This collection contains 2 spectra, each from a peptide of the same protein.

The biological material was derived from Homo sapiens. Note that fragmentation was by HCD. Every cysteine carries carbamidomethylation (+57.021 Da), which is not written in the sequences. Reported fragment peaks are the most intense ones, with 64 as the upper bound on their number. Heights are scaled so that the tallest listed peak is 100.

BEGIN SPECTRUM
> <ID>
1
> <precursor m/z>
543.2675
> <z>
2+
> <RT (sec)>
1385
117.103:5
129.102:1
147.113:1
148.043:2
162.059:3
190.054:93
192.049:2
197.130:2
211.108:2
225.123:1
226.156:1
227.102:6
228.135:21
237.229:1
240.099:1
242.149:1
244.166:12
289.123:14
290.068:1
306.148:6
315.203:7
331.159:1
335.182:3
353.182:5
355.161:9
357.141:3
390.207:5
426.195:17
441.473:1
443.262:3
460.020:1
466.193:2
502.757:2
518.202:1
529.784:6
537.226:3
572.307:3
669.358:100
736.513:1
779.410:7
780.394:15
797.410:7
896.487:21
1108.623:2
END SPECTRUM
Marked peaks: y1 +K (147.113); y2 +P (244.166); y3 +A (315.203); y4 +Q (443.262); y5 +E (572.307); y6 +P (669.358); y6^2+ (335.182); y7 +Q (797.410); y8 +V (896.487); b1 +(+42.01)-M(+15.99) (190.054); b2 +V (289.123); y1-18 (129.102); y2-18 (226.156); y7-18 (779.410); y7-17 (780.394); y7-18^2+ (390.207); b2-64 (225.123); b3-64 (353.182); a1 (162.059); int(PE) (227.102); int(VQ) (228.135); int(QPE) (355.161)
Best match: (+42.01)-M(+15.99)VQPEQAPK, probability 99%

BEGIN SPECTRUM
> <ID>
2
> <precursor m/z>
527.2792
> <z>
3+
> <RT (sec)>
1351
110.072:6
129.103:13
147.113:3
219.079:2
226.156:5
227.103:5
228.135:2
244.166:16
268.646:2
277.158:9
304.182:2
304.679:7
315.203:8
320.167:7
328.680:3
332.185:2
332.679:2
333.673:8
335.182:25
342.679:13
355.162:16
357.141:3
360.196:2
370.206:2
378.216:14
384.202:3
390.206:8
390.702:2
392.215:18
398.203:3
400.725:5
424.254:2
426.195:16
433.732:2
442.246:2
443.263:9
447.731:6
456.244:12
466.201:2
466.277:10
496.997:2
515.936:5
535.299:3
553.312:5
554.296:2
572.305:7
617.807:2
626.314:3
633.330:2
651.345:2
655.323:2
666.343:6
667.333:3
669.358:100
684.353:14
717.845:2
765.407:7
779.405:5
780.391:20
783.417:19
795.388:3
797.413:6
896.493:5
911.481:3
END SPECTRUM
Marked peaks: y1 +K (147.113); y2 +P (244.166); y3 +A (315.203); y4 +Q (443.263); y5 +E (572.305); y6 +P (669.358); y6^2+ (335.182); y7 +Q (797.413); y8 +V (896.493); y11^2+ +HSM (626.314); b4 (466.277); b5 +S (553.312); b5^2+ (277.158); b6 +M (684.353); b6^2+ (342.679); b7 +V (783.417); b7^2+ (392.215); b8 +Q (911.481); b8^2+ (456.244); b11^2+ +PEQ (633.330); y1-18 (129.103); y2-18 (226.156); y5-18 (554.296); y6-18 (651.345); y7-18 (779.405); y7-17 (780.391); y7-18^2+ (390.206); y7-17^2+ (390.702); y11-17^2+ (617.807); b5-18 (535.299); b5-17^2+ (268.646); b6-18 (666.343); b6-17 (667.333); b6-18^2+ (333.673); b7-18 (765.407); b8-17^2+ (447.731); int(SM) (219.079); int(PE) (227.103); int(VQ) (228.135); int(QPE) (355.162); imm H (110.072)
Best match: KTVHSMVQPEQAPK, probability 99%

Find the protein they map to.
Receptor-type tyrosine-protein phosphatase R (PTPRR, Q15256).

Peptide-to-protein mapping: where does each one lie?
KTVHSMVQPEQAPK (284-297), MVQPEQAPK (289-297).

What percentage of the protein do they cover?
That is 14 of 657 residues, so 2%.